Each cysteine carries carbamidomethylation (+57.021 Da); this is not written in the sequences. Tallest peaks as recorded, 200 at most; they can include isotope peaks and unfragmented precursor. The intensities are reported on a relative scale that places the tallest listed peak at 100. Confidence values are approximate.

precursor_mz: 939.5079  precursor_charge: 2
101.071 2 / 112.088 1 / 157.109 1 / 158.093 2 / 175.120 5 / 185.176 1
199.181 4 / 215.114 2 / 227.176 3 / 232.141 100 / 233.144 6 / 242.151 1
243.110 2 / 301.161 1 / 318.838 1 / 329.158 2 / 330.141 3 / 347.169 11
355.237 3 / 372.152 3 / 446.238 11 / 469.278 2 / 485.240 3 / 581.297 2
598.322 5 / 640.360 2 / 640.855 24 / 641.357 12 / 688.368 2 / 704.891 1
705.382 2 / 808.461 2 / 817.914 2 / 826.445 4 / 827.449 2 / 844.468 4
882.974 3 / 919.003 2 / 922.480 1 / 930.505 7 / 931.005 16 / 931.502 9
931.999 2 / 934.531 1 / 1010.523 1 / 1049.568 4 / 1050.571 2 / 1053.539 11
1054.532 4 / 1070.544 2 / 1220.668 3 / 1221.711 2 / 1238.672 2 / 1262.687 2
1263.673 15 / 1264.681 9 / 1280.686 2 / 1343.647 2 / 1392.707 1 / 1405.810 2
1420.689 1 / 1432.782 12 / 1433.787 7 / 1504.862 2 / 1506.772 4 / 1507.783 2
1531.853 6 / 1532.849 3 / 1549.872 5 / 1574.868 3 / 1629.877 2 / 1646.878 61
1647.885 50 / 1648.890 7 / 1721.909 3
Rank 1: ILQNEPLPERLEVN(deam)GR
Probability correct: 99%
Modifications: deamidation on N14
Theoretical neutral mass: 1877.0007 Da
Intensity explained: 89%
Backbone bonds with an ion: 12 of 15
Assigned peaks: {"175.12": "y1", "232.14": "y2", "347.17": "y3", "446.24": "y4", "688.37": "y6", "844.47": "y7", "1280.69": "y11", "640.86": "y11^2", "705.38": "y12^2", "882.97": "y15^2", "227.18": "b2", "355.24": "b3", "469.28": "b4", "598.32": "b5", "808.46": "b7", "1432.78": "b12", "1531.85": "b13", "1646.88": "b14", "157.11": "y1-H2O", "158.09": "y1-NH3", "215.11": "y2-NH3", "329.16": "y3-H2O", "330.14": "y3-NH3", "1053.54": "y9-NH3", "1262.69": "y11-H2O", "1263.67": "y11-NH3", "1392.71": "y12-NH3", "1506.77": "y13-NH3", "817.91": "y14-NH3^2", "581.30": "b5-NH3", "199.18": "a2", "930.51": "parent-H2O^2", "931.01": "parent-NH3^2", "242.15": "LQ internal", "243.11": "QN internal", "372.15": "QNE internal", "485.24": "LQNE internal", "101.07": "immonium Q", "112.09": "immonium R-NH3", "233.14": "y2 M+1", "641.36": "y11^2 M+1", "931.50": "parent-NH3^2 M+1", "932.00": "parent-NH3^2 M+2", "1264.68": "y11-NH3 M+1", "1433.79": "b12 M+1", "1507.78": "y13-NH3 M+1", "1532.85": "b13 M+1", "1647.89": "b14 M+1", "1648.89": "b14 M+2"}

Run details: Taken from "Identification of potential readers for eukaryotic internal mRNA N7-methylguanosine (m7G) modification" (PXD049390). Species sampled: Homo sapiens. The sample: strain: HepG2; material: cell lysate; extract: biotinylated RNA probe streptavidin pull-down; fraction: gel band 05. The digesting enzyme was trypsin. Mass spectrometer used: Orbitrap Fusion Lumos.